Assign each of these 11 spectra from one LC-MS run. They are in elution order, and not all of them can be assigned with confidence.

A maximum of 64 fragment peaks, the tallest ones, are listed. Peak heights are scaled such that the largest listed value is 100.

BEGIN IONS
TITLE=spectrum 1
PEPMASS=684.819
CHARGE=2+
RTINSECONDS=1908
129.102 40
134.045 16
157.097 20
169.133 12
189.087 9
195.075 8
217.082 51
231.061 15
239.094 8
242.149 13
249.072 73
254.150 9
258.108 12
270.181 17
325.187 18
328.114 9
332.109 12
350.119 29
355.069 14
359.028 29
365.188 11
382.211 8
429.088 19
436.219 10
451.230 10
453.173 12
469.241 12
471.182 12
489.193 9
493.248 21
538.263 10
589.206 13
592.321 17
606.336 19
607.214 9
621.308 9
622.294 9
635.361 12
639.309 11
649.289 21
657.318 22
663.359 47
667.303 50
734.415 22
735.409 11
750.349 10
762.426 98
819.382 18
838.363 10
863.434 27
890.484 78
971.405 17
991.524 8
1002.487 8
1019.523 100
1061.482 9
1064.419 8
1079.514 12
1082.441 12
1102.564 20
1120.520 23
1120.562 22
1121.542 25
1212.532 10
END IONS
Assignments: {"1019.523": "b10", "762.426": "b8", "890.484": "b9", "249.072": "y2", "217.082": "TD internal", "663.359": "b7", "129.102": "a2", "350.119": "y3", "1102.564": "b11-18", "157.097": "b2", "592.321": "b6", "270.181": "b3", "971.405": "y9", "134.045": "y1", "231.061": "y2-18", "242.149": "LQ internal", "589.206": "y5-18", "258.108": "QE internal", "1082.441": "y10-17", "332.109": "y3-18", "635.361": "a7", "189.087": "TD-28 internal"}
Best hit: GVLQGHAVQETDD
Confidence in the match: very high, 99%
Formula: C56H89N17O23
Measured neutral mass: 1367.623 Da

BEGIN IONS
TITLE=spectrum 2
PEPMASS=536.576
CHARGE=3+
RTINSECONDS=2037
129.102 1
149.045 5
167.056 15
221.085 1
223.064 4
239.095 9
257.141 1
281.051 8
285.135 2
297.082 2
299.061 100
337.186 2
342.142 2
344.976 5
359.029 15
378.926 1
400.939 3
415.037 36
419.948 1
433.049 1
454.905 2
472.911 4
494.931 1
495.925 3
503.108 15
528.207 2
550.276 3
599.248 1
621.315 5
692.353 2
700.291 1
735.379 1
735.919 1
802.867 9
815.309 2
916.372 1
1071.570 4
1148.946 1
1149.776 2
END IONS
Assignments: {"621.315": "b6", "550.276": "b5", "692.353": "b7", "528.207": "y5", "285.135": "b2", "342.142": "y3", "815.309": "y8", "916.372": "y9", "599.248": "y6", "257.141": "a2", "700.291": "y7"}
Best hit: HFPPAAATDTAADAHD
Confidence in the match: high, 90%
Formula: C69H98N20O25
Measured neutral mass: 1606.706 Da

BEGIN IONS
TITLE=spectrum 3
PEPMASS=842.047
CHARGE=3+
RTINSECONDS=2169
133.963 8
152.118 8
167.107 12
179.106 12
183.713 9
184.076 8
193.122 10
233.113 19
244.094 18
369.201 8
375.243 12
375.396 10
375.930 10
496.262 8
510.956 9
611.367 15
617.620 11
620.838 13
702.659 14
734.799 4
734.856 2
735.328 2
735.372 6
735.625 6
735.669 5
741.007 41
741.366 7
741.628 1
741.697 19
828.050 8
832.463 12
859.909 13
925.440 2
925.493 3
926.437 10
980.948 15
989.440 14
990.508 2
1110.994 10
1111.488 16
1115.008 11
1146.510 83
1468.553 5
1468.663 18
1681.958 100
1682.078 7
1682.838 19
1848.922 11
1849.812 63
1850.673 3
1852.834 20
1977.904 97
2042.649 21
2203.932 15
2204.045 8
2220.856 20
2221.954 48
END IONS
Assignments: {"1977.904": "b17", "1146.510": "b20(2+)", "1849.812": "b16", "233.113": "y2", "1111.488": "b19(2+) isotope", "980.948": "b17-17(2+)", "2203.932": "b19-17", "989.440": "b17(2+)", "620.838": "b11(2+)", "859.909": "b15(2+)", "1110.994": "b19(2+)", "925.440": "b16(2+)"}
Best hit: [Acetyl]-SDRKAVIKNADM[Oxidation]SEDMQQDAVD
Confidence in the match: moderate, 70%
Also possible: SDRKAVIK[Acetyl]NADM[Oxidation]SEDMQQDAVD (very low, 15%)
The fragments leave the site open.
Measured neutral mass: 2523.119 Da

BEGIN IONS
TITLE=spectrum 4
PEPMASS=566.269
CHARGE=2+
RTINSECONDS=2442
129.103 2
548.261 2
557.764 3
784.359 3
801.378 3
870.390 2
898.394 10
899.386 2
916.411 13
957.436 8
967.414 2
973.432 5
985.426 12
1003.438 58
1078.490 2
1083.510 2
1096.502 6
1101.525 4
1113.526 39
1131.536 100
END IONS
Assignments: {"1003.438": "y11", "916.411": "y10", "985.426": "y11-18", "898.394": "y10-18", "801.378": "b8", "784.359": "b8-17", "557.764": "prec-17(2+)", "899.386": "y10-17"}
Best hit: KSDQGVEGPGGT
Confidence in the match: low, 60%
Also possible: KSDQMEPSPL (very low, 15%)
The fragments do not clearly separate these candidates.
Measured neutral mass: 1130.523 Da

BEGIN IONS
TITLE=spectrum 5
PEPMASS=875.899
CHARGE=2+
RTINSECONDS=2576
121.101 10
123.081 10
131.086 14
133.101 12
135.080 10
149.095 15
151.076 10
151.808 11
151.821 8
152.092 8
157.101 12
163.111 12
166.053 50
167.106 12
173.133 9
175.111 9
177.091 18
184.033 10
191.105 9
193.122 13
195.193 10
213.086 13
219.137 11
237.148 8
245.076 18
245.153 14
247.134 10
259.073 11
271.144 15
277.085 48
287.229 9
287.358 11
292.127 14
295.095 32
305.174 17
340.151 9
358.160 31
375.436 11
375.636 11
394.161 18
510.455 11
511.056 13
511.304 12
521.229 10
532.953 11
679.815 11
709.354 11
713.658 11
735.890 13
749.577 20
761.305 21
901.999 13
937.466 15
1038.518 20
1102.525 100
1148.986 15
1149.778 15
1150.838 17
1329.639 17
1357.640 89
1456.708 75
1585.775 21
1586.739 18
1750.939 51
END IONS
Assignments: {"1102.525": "y10", "1357.640": "b12", "1456.708": "b13", "166.053": "y1", "277.085": "y2-18", "295.095": "y2", "358.160": "b3", "1585.775": "b14", "1038.518": "y10-64", "245.076": "b2", "394.161": "y3", "1329.639": "a12", "292.127": "YQ internal", "521.229": "b4", "340.151": "b3-18"}
Best hit: EDIYQPRAPSAEVEM[Oxidation]
Confidence in the match: very high, 99%
Formula: C74H115N19O28S
Measured neutral mass: 1749.783 Da

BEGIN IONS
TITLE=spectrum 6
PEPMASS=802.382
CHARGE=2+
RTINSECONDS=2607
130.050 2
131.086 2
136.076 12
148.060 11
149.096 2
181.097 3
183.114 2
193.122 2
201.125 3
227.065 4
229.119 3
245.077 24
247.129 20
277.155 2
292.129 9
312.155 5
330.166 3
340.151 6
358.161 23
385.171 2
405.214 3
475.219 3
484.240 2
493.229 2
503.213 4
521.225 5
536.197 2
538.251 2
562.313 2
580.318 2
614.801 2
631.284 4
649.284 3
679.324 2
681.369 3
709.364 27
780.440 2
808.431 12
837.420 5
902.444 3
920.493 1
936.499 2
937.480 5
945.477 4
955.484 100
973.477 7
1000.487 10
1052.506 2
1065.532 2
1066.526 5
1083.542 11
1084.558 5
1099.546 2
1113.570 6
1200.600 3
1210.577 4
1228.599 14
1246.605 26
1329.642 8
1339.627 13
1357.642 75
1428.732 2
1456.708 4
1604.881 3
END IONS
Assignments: {"955.484": "y9", "1357.642": "b12", "1246.605": "y11", "245.077": "b2", "358.161": "b3", "247.129": "y2", "1228.599": "b11", "1339.627": "b12-18", "136.076": "Imm-Y", "1083.542": "y10", "148.060": "y1", "292.129": "YQ internal", "1329.642": "a12", "973.477": "b8", "340.151": "b3-18", "1066.526": "y10-17", "521.225": "b4", "937.480": "y9-18", "1210.577": "b11-18", "503.213": "b4-18", "227.065": "b2-18", "1456.708": "b13", "945.477": "a8", "649.284": "b5", "330.166": "a3", "229.119": "y2-18", "902.444": "b7", "1200.600": "a11", "405.214": "IYQ internal", "1065.532": "y10-18", "493.229": "a4", "679.324": "b12(2+)", "580.318": "PRAPSA internal", "385.171": "PSAE internal", "130.050": "y1-18", "614.801": "b11(2+)", "484.240": "PSAEV internal", "277.155": "IY internal"}
Best hit: EDIYQPRAPSAEVE
Confidence in the match: very high, 99%
Formula: C69H106N18O26
Measured neutral mass: 1602.749 Da

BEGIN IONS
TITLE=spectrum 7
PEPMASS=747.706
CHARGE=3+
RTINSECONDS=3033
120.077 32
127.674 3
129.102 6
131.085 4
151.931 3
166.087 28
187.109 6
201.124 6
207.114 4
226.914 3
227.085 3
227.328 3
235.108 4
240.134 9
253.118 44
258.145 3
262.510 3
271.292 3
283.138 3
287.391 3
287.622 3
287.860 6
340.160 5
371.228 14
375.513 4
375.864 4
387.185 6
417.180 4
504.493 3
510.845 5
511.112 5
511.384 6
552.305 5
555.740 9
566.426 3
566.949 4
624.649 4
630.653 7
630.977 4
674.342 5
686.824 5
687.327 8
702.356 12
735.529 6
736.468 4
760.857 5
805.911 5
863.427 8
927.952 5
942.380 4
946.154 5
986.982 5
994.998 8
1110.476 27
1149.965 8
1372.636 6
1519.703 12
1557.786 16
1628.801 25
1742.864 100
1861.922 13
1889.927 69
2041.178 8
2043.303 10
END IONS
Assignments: {"1742.864": "b18", "1889.927": "b19", "253.118": "y2", "166.087": "y1", "1628.801": "b17", "1557.786": "b16", "371.228": "b3", "1861.922": "a19", "702.356": "b14(2+)", "240.134": "b2-18", "994.998": "b20(2+)", "863.427": "b18-17(2+)", "187.109": "VS internal", "340.160": "PGQG internal", "805.911": "b17-18(2+)", "235.108": "y2-18", "258.145": "b2", "283.138": "PGQ internal"}
Best hit: EKLPGQGVHSQGQGPGANFVSF
Confidence in the match: high, 90%
Formula: C99H149N29O31
Measured neutral mass: 2240.096 Da

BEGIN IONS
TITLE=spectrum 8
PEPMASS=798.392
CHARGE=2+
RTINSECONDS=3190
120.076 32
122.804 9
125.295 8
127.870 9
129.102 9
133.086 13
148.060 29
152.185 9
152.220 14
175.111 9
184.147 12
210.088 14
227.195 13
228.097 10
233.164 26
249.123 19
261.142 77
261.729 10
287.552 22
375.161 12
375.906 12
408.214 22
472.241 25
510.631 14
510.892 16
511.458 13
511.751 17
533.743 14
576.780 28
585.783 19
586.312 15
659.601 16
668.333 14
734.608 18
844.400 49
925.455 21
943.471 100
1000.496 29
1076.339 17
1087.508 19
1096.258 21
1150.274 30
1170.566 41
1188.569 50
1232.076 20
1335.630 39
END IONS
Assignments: {"943.471": "b9", "261.142": "y2", "1188.569": "b12", "844.400": "b8", "1170.566": "b12-18", "1335.630": "b13", "148.060": "y1", "1000.496": "b10", "472.241": "b9(2+)", "408.214": "y3", "925.455": "b9-18", "1087.508": "b11", "249.123": "TF internal", "585.783": "b12-18(2+)", "668.333": "b13(2+)"}
Best hit: IDEKGTEAVGSTFLE
Confidence in the match: very high, 99%
Formula: C69H110N16O27
Measured neutral mass: 1594.769 Da

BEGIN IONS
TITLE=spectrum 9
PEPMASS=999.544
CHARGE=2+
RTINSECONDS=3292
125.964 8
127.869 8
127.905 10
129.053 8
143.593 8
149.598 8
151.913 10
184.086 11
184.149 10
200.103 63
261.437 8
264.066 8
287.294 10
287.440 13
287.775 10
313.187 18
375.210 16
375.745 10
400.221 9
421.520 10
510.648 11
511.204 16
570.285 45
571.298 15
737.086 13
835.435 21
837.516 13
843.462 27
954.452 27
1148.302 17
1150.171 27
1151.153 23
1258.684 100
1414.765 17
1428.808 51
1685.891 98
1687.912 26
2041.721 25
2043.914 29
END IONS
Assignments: {"1258.684": "y13", "1685.891": "y18", "200.103": "b2", "1428.808": "b15", "570.285": "y6", "843.462": "y18(2+)", "835.435": "y9", "313.187": "b3", "1414.765": "y15"}
Best hit: AQLPSSGVPRLGPPAPNGPSV
Confidence in the match: high, 90%
Formula: C88H144N26O27
Measured neutral mass: 1997.073 Da

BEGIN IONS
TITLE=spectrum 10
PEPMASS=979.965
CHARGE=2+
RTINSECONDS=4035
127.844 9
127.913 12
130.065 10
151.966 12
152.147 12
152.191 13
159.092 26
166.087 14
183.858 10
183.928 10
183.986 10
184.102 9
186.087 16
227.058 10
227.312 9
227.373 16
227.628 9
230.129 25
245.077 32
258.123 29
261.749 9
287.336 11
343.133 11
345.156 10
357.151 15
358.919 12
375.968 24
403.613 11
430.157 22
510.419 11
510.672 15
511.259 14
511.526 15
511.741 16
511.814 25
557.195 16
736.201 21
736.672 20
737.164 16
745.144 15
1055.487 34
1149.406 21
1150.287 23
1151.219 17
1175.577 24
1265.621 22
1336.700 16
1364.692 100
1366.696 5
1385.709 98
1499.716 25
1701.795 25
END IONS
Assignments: {"1364.692": "b12", "1385.709": "y12", "1055.487": "b9", "245.077": "DE internal", "258.123": "b2", "159.092": "Imm-W", "1701.795": "y15", "230.129": "a2", "1175.577": "y10", "430.157": "GQDE internal", "1265.621": "b11", "1336.700": "a12", "186.087": "GQ internal", "557.195": "b5-17", "166.087": "y1", "345.156": "b3"}
Best hit: WASDNPLDRPLVGQDEF
Confidence in the match: very high, 99%
Formula: C87H127N23O29
Measured neutral mass: 1957.915 Da

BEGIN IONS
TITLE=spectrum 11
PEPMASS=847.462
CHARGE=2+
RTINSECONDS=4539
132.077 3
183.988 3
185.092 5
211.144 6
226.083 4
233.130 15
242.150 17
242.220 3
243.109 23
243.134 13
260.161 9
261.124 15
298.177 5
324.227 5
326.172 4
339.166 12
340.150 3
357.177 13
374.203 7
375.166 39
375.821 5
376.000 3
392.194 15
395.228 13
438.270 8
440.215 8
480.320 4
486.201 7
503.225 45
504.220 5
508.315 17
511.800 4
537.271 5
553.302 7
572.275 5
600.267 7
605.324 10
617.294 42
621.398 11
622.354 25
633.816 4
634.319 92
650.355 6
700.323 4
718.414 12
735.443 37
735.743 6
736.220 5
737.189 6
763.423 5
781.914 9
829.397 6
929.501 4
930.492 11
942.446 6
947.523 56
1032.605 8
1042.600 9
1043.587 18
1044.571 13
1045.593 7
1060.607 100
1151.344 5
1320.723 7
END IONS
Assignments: {"1060.607": "b10", "634.319": "y5", "947.523": "b9", "503.225": "PYNQ internal", "617.294": "y5-17", "375.166": "PYN internal", "735.443": "b7", "622.354": "PSPILN internal", "243.109": "NQ internal", "1043.587": "b10-17", "508.315": "b5", "242.150": "y2-18", "233.130": "PY-28 internal", "261.124": "PY internal", "395.228": "b4", "357.177": "y3-17", "243.134": "y2-17", "718.414": "b7-17", "930.492": "b9-17", "621.398": "b6", "1042.600": "b10-18", "260.161": "y2", "1032.605": "a10", "440.215": "LNPD internal", "438.270": "PILN internal", "374.203": "y3", "1320.723": "b12", "211.144": "b2", "650.355": "PILNPD internal", "298.177": "b3", "185.092": "PS internal", "324.227": "PIL internal", "537.271": "y4", "480.320": "a5", "326.172": "PDI internal"}
Best hit: LPSPILNPDIPYNQL
Confidence in the match: very high, 99%
Formula: C79H124N18O23
Measured neutral mass: 1692.909 Da

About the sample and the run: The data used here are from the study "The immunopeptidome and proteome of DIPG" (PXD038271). organism=Homo sapiens. No digest: the peptides were measured without adding a protease.